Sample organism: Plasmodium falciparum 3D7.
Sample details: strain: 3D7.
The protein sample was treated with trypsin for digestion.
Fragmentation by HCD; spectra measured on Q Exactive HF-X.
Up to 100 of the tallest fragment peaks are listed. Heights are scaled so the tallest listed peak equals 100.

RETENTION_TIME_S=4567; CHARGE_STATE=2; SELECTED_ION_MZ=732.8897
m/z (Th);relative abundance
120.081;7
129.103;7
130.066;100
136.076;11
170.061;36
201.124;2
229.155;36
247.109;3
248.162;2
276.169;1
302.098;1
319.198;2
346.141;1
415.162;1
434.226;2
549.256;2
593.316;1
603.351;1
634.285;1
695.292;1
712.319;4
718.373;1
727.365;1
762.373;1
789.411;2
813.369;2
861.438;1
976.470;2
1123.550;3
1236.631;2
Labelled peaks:
  229.155 y2 +PI
  634.285 b6
  762.373 b7 +K
  861.438 b8 +V
  976.470 b9 +D
  1123.550 b10 +F
  1236.631 b11 +I
  129.103 a2
  120.081 Imm-F
  136.076 Imm-Y
Top candidate: VGYQADKVDFIPI
Confidence: 99%
Formula: C69H105N15O20; Calculated mass: 1463.7660 Da; Precursor error: -0.8 ppm; Matched intensity: 30%; From protein: Elongation factor 1-alpha (PF3D7_1357000, Q8I0P6); Protein positions: 179-191; Species: Plasmodium falciparum; Residues the ladder does not order: V1-D6, P12-I13